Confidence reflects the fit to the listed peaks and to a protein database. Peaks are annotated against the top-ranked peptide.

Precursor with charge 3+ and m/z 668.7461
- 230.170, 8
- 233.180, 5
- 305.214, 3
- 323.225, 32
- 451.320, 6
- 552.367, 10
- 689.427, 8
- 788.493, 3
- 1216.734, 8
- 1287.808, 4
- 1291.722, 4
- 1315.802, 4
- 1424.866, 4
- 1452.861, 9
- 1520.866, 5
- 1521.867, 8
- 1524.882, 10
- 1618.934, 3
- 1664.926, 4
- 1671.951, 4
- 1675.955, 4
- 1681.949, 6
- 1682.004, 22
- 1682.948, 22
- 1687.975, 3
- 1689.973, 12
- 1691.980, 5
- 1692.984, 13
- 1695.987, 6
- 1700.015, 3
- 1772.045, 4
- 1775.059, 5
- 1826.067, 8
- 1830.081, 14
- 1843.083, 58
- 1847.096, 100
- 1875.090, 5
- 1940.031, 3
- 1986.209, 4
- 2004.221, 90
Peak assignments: 451.32 = y1 +K[TMTpro], 552.37 = y2 +T, 689.43 = y3 +H, 1315.80 = b10, 1452.86 = b11 +H, 1287.81 = a10, 1424.87 = a11, 2004.22 = prec, 305.21 = cleaved tag
Sequence: K[TMTpro]VVSVSRTPGHTK[TMTpro]
Conf.: 40%
Next best: [TMTpro]-KVVSVSRTPGHTK[TMTpro] (10%)
Measured neutral mass: 2003.216 Da

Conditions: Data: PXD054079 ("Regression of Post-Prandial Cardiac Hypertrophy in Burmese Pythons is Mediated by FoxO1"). Derived from Python bivittatus. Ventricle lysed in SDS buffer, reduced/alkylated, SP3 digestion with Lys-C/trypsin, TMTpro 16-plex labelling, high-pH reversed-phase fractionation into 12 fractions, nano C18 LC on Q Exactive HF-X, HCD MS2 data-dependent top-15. Recorded for this sample: material: heart ventricle tissue; mixed: pooled feeding timepoints (TMT multiplex). The peptides come from proteins digested with trypsin. Data acquired on Q Exactive HF-X. Peaks come from MaxQuant's processed lists, in which most multiply charged fragments are given as 1+.